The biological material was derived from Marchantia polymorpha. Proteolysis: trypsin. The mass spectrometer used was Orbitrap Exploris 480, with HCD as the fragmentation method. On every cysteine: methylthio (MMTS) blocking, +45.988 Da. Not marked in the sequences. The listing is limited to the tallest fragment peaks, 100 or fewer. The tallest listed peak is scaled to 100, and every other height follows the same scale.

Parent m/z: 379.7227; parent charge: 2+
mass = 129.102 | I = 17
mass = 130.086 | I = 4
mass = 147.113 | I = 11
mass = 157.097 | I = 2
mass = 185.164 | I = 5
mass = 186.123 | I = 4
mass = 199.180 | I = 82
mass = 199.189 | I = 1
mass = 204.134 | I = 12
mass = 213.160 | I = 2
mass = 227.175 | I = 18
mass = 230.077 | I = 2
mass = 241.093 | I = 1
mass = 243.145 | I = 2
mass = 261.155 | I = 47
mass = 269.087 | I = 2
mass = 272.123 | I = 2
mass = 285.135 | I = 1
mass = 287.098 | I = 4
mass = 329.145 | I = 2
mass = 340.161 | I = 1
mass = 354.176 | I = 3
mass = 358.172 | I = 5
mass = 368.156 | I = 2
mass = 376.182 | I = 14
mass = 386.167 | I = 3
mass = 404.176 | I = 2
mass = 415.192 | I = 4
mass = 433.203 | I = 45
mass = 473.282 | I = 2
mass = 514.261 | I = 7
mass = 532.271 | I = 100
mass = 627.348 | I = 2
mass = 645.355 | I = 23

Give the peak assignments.
y1 +K	147.113
y2 +G	204.134
y3 +G	261.155
y4 +D	376.182
y5 +G	433.203
y6 +V	532.271
y7 +I	645.355
b2 +II	227.175
y1-H2O	129.102
y1-NH3	130.086
y2-H2O	186.123
y3-H2O	243.145
y4-H2O	358.172
y5-H2O	415.192
y6-H2O	514.261
y7-H2O	627.348
a2	199.180
int(VG)	157.097
int(IV-CO)	185.164
int(IV)	213.160
int(GDG)	230.077
int(VGD)	272.123
int(GDGG)	287.098
int(VGDG)	329.145

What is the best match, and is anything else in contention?
IIVGDGGK (confidence 99%)

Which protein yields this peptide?
Acetyltransferase component of pyruvate dehydrogenase complex (AXG93_3822s1260, A0A176WJT1), residues 352 to 359; it is shared, with other genes numbering 1.

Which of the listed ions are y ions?
y1, y2, y3, y4, y5, y6 and y7.

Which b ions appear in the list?
b2.